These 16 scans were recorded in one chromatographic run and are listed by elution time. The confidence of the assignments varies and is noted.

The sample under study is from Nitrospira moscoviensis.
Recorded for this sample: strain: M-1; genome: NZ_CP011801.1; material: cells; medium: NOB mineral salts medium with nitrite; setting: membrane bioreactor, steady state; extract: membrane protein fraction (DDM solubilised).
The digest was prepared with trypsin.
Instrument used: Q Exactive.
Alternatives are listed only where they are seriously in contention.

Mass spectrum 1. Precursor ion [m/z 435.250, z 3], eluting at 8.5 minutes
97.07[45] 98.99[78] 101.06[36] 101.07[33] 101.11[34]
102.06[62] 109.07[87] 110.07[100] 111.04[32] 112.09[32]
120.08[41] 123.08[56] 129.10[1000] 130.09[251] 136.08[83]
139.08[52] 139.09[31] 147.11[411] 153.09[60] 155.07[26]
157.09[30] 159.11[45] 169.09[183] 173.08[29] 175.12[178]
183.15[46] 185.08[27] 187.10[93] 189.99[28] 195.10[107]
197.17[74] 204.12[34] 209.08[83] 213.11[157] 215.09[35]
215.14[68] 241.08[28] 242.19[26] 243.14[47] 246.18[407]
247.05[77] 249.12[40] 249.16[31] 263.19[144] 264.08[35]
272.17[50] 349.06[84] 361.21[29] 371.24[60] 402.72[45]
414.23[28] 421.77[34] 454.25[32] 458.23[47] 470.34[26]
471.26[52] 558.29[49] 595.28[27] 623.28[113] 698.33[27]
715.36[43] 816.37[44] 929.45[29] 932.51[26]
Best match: KLEESGAKVDVK at M+1
Probability correct: 99%
Chemical formula: C56H99N15O20
Theoretical neutral mass: 1301.7191 Da
Cleavages seen: 6 of 11
Matched peaks:
a(1)	101.11
imm. E	102.06
y(1)-H2O	129.10
y(1)-NH3	130.09
y(1)	147.11
b(2)	242.19
y(2)	246.18
y(3)	361.21
int(AKVD)	414.23
b(7)-NH3	698.33
b(7)	715.36
y(9)	932.51

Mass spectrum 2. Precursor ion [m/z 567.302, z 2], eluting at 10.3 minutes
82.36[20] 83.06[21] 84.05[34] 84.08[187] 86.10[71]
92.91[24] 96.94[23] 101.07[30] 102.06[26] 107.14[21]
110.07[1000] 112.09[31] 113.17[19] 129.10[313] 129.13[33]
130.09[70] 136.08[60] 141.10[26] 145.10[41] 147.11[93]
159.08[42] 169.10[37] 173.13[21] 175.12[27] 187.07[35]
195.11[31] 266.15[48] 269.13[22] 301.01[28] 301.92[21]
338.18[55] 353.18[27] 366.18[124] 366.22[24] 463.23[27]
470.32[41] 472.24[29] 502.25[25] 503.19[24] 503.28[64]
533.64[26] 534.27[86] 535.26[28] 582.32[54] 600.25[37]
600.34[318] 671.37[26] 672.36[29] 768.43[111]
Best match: (fo)-TVHPAPPASTK
Probability correct: 80%
Matched peaks:
imm. K-NH3	84.08
a(1)	102.06
imm. H	110.07
y(1)-H2O	129.10
y(1)-NH3	130.09
int(PA-CO)	141.10
y(1)	147.11
int(AS)	159.08
int(PA)	169.10
int(PP)	195.11
int(PAP)	266.15
a(3)	338.18
int(PPAS)	353.18
b(3)	366.18
b(4)	463.23
y(5)	503.28
b(5)	534.27
y(6)-H2O	582.32
y(6)	600.34
y(7)	671.37
y(8)	768.43

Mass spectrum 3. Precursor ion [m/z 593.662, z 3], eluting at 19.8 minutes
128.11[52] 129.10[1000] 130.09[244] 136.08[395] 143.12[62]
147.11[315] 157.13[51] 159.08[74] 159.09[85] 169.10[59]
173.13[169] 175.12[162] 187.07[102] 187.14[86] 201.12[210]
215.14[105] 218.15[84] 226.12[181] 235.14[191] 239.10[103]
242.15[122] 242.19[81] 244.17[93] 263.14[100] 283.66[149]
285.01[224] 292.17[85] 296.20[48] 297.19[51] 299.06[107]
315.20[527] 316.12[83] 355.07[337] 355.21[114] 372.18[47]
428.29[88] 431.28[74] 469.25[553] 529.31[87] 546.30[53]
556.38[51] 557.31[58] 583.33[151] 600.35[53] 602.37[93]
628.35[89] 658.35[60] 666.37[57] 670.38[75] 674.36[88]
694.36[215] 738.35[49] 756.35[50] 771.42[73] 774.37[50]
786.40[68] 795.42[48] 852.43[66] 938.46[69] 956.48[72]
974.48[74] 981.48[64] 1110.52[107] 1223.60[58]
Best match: (fo)-IGRNPQTGEEIKIPAK
Probability correct: 85%
Chemical formula: C77H131N23O25
Theoretical neutral mass: 1777.9686 Da
Cleavages seen: 13 of 15
Matched peaks:
y(1)-H2O	129.10
y(1)-NH3	130.09
y(1)	147.11
y(2)-NH3	201.12
y(2)	218.15
b(5)++	283.66
y(3)-H2O	297.19
y(3)	315.20
int(GEE)	316.12
b(3)	355.21
int(EEI)	372.18
y(4)	428.29
b(4)	469.25
y(5)	556.38
a(6)	666.37
b(6)	694.36
b(7)	795.42
b(8)	852.43
b(9)	981.48
b(10)	1110.52
b(11)	1223.60

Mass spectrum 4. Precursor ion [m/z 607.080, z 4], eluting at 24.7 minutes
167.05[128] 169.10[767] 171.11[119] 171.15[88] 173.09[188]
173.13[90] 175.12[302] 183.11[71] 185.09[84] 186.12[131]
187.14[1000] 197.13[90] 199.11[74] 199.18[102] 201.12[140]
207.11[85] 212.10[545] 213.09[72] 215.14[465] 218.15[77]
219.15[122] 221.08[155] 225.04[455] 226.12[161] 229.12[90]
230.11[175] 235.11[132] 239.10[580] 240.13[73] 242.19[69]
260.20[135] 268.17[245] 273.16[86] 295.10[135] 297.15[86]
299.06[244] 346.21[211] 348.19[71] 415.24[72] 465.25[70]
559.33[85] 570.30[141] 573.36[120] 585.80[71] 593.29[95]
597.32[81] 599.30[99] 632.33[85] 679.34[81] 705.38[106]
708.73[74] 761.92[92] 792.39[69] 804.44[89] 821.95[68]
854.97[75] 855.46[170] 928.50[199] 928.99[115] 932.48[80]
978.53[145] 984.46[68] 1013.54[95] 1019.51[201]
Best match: ATGAPAVFWLNKDRAHDAELIK at M+2
Probability correct: 90%
Chemical formula: C110H171N31O31
Theoretical neutral mass: 2422.2757 Da
Cleavages seen: 10 of 21
Matched peaks:
b(2)	173.09
y(3)++	187.14
b(3)-H2O	212.10
int(GAP)	226.12
b(3)	230.11
int(APA)	240.13
y(2)-H2O	242.19
y(2)	260.20
int(PAV)	268.17
int(GAPA)	297.15
int(PAVF)	415.24
y(14)+++	570.30
y(5)	573.36
y(12)++	705.38
y(13)++	761.92
y(14)++	854.97
y(15)++	928.50
y(17)++	1013.54

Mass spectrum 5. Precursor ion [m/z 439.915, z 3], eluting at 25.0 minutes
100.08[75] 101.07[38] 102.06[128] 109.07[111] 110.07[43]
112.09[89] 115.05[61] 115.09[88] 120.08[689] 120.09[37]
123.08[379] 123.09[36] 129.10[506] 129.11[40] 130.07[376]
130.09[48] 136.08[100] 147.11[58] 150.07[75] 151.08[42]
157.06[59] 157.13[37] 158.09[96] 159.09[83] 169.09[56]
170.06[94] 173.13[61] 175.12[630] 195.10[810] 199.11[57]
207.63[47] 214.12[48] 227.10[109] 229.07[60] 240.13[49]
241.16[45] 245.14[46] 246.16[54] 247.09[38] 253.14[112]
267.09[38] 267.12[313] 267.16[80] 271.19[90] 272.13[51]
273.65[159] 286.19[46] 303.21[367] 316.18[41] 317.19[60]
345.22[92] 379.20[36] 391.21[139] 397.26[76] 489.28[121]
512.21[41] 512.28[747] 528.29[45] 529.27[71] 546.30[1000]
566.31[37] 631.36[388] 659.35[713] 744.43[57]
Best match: (fo)-VLRDFIGGEKR
Probability correct: 85%
Chemical formula: C58H96N18O17
Theoretical neutral mass: 1316.7201 Da
Cleavages seen: 8 of 10
Matched peaks:
a(1)	100.08
imm. E	102.06
imm. R-NH3	112.09
int(GG)	115.05
imm. F	120.08
imm. R	129.11
y(1)-NH3	158.09
y(1)	175.12
y(3)-H2O++	207.63
b(2)	241.16
y(4)++	245.14
y(5)++	273.65
y(2)-NH3	286.19
y(2)	303.21
b(3)	397.26
y(4)	489.28
b(4)	512.28
y(5)-H2O	528.29
y(5)-NH3	529.27
y(5)	546.30
a(5)	631.36
b(5)	659.35

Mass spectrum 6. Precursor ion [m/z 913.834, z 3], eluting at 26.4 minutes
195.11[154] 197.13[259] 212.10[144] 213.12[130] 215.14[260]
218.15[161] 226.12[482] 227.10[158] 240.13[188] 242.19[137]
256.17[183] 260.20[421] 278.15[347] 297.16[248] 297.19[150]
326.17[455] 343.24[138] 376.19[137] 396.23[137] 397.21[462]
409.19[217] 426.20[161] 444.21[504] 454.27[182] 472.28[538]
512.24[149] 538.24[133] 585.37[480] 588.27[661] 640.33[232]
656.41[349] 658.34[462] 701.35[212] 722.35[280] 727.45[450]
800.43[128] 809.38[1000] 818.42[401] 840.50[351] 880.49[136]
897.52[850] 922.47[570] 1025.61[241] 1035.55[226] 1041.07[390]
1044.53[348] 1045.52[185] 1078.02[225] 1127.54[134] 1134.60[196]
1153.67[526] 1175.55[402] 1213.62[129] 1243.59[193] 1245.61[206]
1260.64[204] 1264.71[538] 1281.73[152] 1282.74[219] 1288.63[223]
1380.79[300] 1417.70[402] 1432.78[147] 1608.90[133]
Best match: TLKEGEPVEFDIVQGAKGPQAANVLK at M+1
Probability correct: 99%
Chemical formula: C122H200N32O39
Theoretical neutral mass: 2737.4650 Da
Cleavages seen: 13 of 25
Matched peaks:
b(2)-H2O	197.13
b(2)	215.14
y(2)-H2O	242.19
y(2)	260.20
int(PQA)	297.16
int(EPV)	326.17
b(3)	343.24
int(VEF)	376.19
int(KEGE)	444.21
b(4)-H2O	454.27
b(4)	472.28
int(PVEFD)	588.27
b(6)-H2O	640.33
b(6)	658.34
int(PVEFDI)	701.35
y(8)	840.50
y(9)-NH3	880.49
y(9)	897.52
y(10)	1025.61
y(20)++	1041.07
y(12)	1153.67
b(11)	1245.61
y(13)-NH3	1264.71
y(13)	1281.73
y(13) M+1	1282.74
y(14)	1380.79
y(16)	1608.90

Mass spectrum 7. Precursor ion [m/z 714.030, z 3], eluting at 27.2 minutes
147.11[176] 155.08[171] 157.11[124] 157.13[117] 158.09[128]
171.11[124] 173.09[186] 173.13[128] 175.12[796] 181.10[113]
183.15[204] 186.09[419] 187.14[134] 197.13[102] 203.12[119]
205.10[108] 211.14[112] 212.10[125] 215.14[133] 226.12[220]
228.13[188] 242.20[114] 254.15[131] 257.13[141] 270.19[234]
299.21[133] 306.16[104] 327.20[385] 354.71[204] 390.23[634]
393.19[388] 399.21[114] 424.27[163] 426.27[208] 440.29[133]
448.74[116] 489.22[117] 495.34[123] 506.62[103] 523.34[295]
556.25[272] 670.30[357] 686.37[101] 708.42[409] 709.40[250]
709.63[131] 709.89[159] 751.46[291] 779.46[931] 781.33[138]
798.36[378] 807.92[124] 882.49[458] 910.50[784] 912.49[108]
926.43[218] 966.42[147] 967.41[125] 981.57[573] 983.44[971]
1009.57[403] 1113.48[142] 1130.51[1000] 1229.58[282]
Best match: RIPGVGQAMVFGQQNYSMR at M+1
Probability correct: 99%
Chemical formula: C92H147N29O26S2
Theoretical neutral mass: 2138.0513 Da
Cleavages seen: 15 of 18
Matched peaks:
int(PG)	155.08
y(1)-H2O	157.11
y(1)-NH3	158.09
y(1)	175.12
int(IP-CO)	183.15
int(GQ)	186.09
int(FG)	205.10
int(IP)	211.14
a(2)	242.20
int(PGV)	254.15
int(QQ)	257.13
b(2)	270.19
y(2)	306.16
b(7)++	354.71
b(8)++	390.23
y(3)	393.19
b(4)	424.27
a(5)	495.34
b(5)	523.34
y(4)	556.25
y(5)	670.30
b(7)	708.42
a(8)	751.46
b(8)	779.46
y(6)-NH3	781.33
y(6)	798.36
a(9)	882.49
b(9)	910.50
y(7)	926.43
y(8)-NH3	966.42
a(10)	981.57
y(8)	983.44
b(10)	1009.57
y(9)-NH3	1113.48
y(9)	1130.51
y(10)	1229.58

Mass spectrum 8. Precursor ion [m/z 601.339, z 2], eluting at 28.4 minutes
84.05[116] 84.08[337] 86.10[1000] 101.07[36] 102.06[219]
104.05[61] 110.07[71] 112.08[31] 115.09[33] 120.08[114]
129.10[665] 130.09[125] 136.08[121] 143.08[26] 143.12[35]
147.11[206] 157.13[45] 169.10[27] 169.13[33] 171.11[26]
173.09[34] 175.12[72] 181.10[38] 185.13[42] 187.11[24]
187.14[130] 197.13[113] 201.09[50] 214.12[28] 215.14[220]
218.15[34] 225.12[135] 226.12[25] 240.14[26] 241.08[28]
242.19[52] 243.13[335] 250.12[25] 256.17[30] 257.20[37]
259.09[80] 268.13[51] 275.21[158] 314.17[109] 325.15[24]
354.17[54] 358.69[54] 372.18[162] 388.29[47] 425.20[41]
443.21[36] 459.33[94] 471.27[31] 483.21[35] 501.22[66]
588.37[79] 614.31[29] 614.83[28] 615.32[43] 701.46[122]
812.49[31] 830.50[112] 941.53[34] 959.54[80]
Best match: (fo)-TLEELEALKK
Probability correct: 85%
Chemical formula: C53H92N12O19
Theoretical neutral mass: 1200.6602 Da
Cleavages seen: 8 of 9
Matched peaks:
imm. E-H2O	84.05
imm. K-NH3	84.08
imm. L/I	86.10
a(1)	102.06
y(1)-H2O	129.10
y(1)-NH3	130.09
y(1)	147.11
int(AL-CO)	157.13
int(EA-CO)	173.09
int(AL)	185.13
int(EA)	201.09
a(2)	215.14
b(2)-H2O	225.12
int(EE-H2O)	241.08
int(LK)	242.19
b(2)	243.13
y(2)-H2O	257.20
int(EE)	259.09
y(2)	275.21
int(LEA)	314.17
b(3)-H2O	354.17
b(3)	372.18
y(3)	388.29
int(ELEA)	443.21
y(4)	459.33
y(8)-H2O++	471.27
b(4)-H2O	483.21
b(4)	501.22
y(5)	588.37
b(5)	614.31
y(6)	701.46
y(7)-H2O	812.49
y(7)	830.50
y(8)-H2O	941.53
y(8)	959.54

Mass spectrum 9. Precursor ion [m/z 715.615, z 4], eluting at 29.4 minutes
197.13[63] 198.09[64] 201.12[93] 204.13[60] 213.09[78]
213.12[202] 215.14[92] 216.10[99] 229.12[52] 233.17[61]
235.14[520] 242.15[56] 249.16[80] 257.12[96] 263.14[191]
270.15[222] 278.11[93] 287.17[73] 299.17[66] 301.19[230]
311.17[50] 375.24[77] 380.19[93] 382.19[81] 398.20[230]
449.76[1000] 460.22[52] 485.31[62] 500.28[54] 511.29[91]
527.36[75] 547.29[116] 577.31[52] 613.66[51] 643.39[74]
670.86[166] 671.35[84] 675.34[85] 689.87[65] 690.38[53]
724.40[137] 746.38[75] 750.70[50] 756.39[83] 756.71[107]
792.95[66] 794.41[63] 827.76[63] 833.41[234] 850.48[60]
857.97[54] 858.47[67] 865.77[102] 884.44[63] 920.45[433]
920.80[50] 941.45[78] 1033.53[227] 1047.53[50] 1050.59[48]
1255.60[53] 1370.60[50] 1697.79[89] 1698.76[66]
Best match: VYNTIQQGDLRNDVMPDLRELPDR at M+2
Probability correct: 80%
Matched peaks:
a(2)	235.14
b(2)	263.14
y(7)++	449.76
b(4)-H2O	460.22
y(4)	500.28
y(9)-NH3++	547.29
y(15)+++	613.66
y(11)++	670.86
int(PDLREL)	724.40
y(19)+++	756.39
y(21)+++	827.76
y(22)+++	865.77

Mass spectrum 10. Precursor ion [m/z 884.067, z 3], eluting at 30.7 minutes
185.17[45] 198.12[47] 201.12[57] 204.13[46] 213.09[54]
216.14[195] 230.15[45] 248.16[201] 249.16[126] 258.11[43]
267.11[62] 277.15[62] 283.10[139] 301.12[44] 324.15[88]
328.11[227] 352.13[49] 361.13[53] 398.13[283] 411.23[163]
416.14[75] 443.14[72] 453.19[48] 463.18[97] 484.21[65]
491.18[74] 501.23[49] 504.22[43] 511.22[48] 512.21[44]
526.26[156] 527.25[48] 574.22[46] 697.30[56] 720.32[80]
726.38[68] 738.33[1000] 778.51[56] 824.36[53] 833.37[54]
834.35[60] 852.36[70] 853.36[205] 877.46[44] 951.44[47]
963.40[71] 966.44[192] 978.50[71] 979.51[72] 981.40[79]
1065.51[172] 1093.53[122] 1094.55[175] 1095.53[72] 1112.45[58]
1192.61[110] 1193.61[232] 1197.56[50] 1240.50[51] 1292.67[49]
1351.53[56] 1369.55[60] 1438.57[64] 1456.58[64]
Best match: EGNDLWHEMQESKVIDPDDYTK at M+1
Probability correct: 99%
Chemical formula: C114H169N29O42S
Theoretical neutral mass: 2648.1701 Da
Cleavages seen: 14 of 21
Matched peaks:
int(SK-H2O)	198.12
int(DP)	213.09
int(SK)	216.14
y(2)-H2O	230.15
y(2)	248.16
int(QE)	258.11
int(HE)	267.11
b(3)-H2O	283.10
b(3)	301.12
int(WH)	324.15
int(DPD)	328.11
b(4)-H2O	398.13
y(3)	411.23
b(4)	416.14
int(DPDD)	443.14
int(WHE)	453.19
int(PDDY)	491.18
b(5)-H2O	511.22
b(6)-H2O	697.30
y(6)-H2O	720.32
y(6)	738.33
a(7)	824.36
b(14)-H2O++	833.37
b(7)-H2O	834.35
b(7)	852.36
y(7)	853.36
b(8)-H2O	963.40
y(8)	966.44
b(8)	981.40
y(9)	1065.51
b(9)	1112.45
y(10)	1193.61
b(10)	1240.50
b(11)-H2O	1351.53
b(11)	1369.55
b(12)-H2O	1438.57
b(12)	1456.58

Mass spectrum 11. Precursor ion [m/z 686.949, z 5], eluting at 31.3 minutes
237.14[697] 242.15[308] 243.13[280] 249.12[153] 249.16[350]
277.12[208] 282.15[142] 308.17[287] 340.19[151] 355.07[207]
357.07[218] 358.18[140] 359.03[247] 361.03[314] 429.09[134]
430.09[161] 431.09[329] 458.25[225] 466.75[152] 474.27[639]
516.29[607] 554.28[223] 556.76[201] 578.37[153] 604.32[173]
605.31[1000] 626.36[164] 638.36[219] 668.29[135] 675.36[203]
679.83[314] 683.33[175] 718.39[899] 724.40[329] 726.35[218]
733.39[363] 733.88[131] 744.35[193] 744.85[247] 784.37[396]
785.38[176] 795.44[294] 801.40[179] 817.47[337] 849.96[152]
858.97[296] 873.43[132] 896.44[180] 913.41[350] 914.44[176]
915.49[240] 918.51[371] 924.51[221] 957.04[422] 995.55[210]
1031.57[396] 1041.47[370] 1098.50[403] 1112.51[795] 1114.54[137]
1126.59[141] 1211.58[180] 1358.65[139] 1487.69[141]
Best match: VHAGPAAAKEVPPSSTTDLIEFVAQETEQNHR at M+1
Probability correct: 99%
Chemical formula: C148H233N43O51
Theoretical neutral mass: 3428.6961 Da
Cleavages seen: 15 of 31
Matched peaks:
b(2)	237.14
int(PPS)	282.15
b(3)	308.17
b(10)++	466.75
b(11)++	516.29
y(4)	554.28
y(9)++	556.76
b(7)	604.32
b(8)	675.36
y(11)++	679.83
y(5)	683.33
y(12)++	744.35
y(12)++ M+1	744.85
y(6)	784.37
y(7)	913.41
b(11)	1031.57
y(8)	1041.47
y(9)	1112.51
y(10)	1211.58
y(11)	1358.65
y(12)	1487.69

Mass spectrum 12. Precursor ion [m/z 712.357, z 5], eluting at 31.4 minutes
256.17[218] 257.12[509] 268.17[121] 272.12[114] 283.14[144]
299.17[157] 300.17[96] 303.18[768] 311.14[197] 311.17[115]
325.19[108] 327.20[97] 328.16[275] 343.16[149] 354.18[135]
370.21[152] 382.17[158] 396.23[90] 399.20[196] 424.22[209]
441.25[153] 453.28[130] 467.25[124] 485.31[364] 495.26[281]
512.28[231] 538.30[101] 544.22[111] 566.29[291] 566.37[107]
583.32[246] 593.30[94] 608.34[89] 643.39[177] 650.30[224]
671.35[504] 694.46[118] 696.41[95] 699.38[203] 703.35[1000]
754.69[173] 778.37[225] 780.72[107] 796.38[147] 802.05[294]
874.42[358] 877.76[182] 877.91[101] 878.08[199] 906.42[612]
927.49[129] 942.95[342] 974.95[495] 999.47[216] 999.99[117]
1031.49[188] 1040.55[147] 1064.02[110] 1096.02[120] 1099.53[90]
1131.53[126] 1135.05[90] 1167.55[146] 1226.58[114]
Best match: AANAALALTEGGLAAAEIHGYADTRPVM(ox)ANTTDAGR at M+1
Probability correct: 99%
Chemical formula: C149H242N46O53S
Theoretical neutral mass: 3555.7376 Da
Cleavages seen: 19 of 35
Matched peaks:
int(AAL)	256.17
b(3)	257.12
int(AAE)	272.12
int(GGLA)	299.17
a(4)	300.17
y(3)	303.18
b(4)-NH3	311.14
int(AALA)	327.20
b(4)	328.16
int(AAAE)	343.16
int(NAAL)	370.21
b(5)-NH3	382.17
b(5)	399.20
b(6)-NH3	495.26
b(6)	512.28
b(7)-NH3	566.29
b(7)	583.32
y(18)+++	650.30
y(13)-CH4SO++	671.35
b(8)	696.41
y(13)++	703.35
y(21)+++	754.69
y(22)+++	778.37
y(15)++	796.38
y(23)+++	802.05
y(17)-CH4SO++	874.42
y(26)+++	877.76
y(16)++	877.91
y(17)++	906.42
y(18)-CH4SO++	942.95
y(18)++	974.95
y(19)++	1031.49
b(12)	1040.55
y(20)-CH4SO++	1064.02
y(20)++	1096.02
y(21)-CH4SO++	1099.53
y(21)++	1131.53

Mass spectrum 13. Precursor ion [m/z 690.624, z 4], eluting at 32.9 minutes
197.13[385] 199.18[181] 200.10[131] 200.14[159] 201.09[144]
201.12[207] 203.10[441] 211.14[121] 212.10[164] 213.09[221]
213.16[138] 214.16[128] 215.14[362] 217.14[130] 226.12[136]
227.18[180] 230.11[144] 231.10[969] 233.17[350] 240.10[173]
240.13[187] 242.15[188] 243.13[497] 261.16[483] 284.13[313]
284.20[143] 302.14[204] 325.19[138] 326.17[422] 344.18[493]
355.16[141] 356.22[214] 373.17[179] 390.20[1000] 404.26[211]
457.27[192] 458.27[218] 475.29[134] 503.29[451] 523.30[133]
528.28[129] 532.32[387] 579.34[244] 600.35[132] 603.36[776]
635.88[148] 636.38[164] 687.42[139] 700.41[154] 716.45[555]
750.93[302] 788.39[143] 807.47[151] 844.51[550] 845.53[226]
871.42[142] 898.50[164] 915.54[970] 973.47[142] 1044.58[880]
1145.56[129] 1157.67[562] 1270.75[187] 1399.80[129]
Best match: ATEAAKSETQQLTELLEAQLAQTKR at M+1
Probability correct: 98%
Chemical formula: C116H200N34O43
Theoretical neutral mass: 2757.4509 Da
Cleavages seen: 15 of 24
Matched peaks:
int(LT-H2O)	197.13
int(LL-CO)	199.18
int(AQ)	200.10
int(AK)	200.14
int(EA)	201.09
int(TE-CO)	203.10
int(TQ-H2O)	212.10
int(TE-H2O)	213.09
int(QL-CO)	214.16
int(LT)	215.14
int(LL)	227.18
int(TQ)	230.11
int(TE)	231.10
int(QL)	242.15
int(EL)	243.13
b(3)-H2O	284.13
b(3)	302.14
int(LTE-H2O)	326.17
int(LTE)	344.18
b(4)-H2O	355.16
int(ELL)	356.22
b(4)	373.17
y(3)	404.26
y(8)++	458.27
y(4)	532.32
y(10)++	579.34
y(5)	603.36
y(11)++	635.88
y(11)++ M+1	636.38
y(12)++	700.41
y(6)	716.45
y(13)++	750.93
b(8)	788.39
y(14)++	807.47
y(7)	844.51
b(9)-H2O	871.42
y(8)-NH3	898.50
y(8)	915.54
y(9)	1044.58
b(11)	1145.56
y(10)	1157.67
y(11)	1270.75
y(12)	1399.80

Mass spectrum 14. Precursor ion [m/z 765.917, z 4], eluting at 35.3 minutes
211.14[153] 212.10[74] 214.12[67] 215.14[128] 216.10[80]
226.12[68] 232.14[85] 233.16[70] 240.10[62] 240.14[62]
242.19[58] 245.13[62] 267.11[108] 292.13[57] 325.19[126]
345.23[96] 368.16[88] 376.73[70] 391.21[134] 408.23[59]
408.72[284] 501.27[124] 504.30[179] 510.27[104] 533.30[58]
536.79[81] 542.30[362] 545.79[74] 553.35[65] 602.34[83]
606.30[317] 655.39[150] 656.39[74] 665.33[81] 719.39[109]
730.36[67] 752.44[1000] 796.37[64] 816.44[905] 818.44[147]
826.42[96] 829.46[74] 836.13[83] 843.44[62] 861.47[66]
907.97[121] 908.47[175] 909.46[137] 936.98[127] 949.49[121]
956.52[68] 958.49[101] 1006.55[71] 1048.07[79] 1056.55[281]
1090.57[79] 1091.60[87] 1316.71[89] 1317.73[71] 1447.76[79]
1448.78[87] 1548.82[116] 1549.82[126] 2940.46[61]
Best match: AYRIPPYGTALLMTHETLTIPINM(ox)IGR at M+2
Probability correct: 99%
Chemical formula: C138H224N36O38S2
Theoretical neutral mass: 3057.6144 Da
Cleavages seen: 16 of 26
Matched peaks:
int(IP)	211.14
int(TL)	215.14
y(2)	232.14
int(HE)	267.11
int(PIN)	325.19
y(3)	345.23
int(THE)	368.16
y(7)-CH4SO++	376.73
b(3)	391.21
y(7)++	408.72
b(9)-H2O++	501.27
b(4)	504.30
b(9)++	510.27
b(10)-H2O++	536.79
y(5)-CH4SO	542.30
b(10)++	545.79
b(11)++	602.34
y(5)	606.30
y(6)-CH4SO	655.39
y(6)	719.39
y(7)-CH4SO	752.44
y(7)	816.44
b(22)+++	818.44
b(15)++	843.44
b(7)	861.47
b(16)++	907.97
b(16)++ M+1	908.47
b(17)-H2O++	949.49
b(17)++	958.49
b(19)-H2O++	1056.55
b(10)	1090.57
b(13)	1447.76
b(14)	1548.82
b(14) M+1	1549.82

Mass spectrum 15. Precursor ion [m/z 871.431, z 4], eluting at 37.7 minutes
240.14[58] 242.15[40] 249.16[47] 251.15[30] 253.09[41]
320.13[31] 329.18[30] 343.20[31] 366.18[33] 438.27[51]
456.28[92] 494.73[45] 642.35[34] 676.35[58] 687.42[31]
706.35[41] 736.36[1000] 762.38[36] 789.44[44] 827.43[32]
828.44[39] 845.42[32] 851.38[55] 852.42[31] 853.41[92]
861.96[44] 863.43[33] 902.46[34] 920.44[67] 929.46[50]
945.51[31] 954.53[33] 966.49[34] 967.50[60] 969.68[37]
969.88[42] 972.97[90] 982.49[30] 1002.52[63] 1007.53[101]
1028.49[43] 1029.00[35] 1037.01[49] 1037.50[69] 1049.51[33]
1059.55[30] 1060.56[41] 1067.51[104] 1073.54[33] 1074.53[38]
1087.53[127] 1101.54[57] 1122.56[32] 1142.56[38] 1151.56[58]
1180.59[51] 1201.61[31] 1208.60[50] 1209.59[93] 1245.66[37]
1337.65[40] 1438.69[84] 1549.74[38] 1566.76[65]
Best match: DVKLYEDGFIQTQSDGLSRLDIHDPWFMR at M+1
Probability correct: 98%
Chemical formula: C156H233N41O48S
Theoretical neutral mass: 3480.6772 Da
Cleavages seen: 14 of 28
Matched peaks:
int(IQ)	242.15
int(IH)	251.15
int(HD)	253.09
int(DGF)	320.13
b(3)	343.20
b(6)-NH3++	366.18
b(4)-H2O	438.27
b(4)	456.28
y(7)++	494.73
y(5)	736.36
y(6)	851.38
b(7)	863.43
b(8)	920.44
y(15)++	929.46
y(16)++	972.97
y(17)-NH3++	1028.49
y(17)++	1037.01
y(17)++ M+1	1037.50
b(9)-H2O	1049.51
b(9)	1067.51
y(18)++	1087.53
y(8)	1101.54
y(19)-H2O++	1142.56
y(19)++	1151.56
b(10)	1180.59

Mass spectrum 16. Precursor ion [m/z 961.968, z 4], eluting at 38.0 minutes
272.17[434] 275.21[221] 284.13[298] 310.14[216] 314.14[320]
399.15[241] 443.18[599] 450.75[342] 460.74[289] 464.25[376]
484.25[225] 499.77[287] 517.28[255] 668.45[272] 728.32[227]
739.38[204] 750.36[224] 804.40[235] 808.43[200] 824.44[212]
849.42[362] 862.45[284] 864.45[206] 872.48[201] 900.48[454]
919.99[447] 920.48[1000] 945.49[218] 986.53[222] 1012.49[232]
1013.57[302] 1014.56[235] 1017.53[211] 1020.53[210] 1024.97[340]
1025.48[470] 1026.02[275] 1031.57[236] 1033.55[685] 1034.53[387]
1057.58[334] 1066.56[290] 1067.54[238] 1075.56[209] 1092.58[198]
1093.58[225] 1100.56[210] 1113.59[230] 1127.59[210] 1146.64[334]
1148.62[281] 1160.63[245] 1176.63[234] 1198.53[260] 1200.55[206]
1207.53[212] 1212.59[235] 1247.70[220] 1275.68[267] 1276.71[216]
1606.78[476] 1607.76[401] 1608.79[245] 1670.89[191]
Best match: ALHDGQQVAILLEYEDPTEDPDDAAALEFMVGDKK at M+1
Probability correct: 90%
Chemical formula: C168H259N41O60S
Theoretical neutral mass: 3842.8197 Da
Cleavages seen: 10 of 34
Matched peaks:
y(2)	275.21
int(DPT)	314.14
int(PDDA)	399.15
int(EDPT)	443.18
b(9)++	460.74
b(10)++	517.28
b(7)	750.36
y(7)	824.44
b(8)	849.42
b(9)	920.48
y(19)++	1024.97
y(19)++ M+1	1025.48
b(10)	1033.55
y(9)	1066.56
b(11)	1146.64
y(15)	1606.78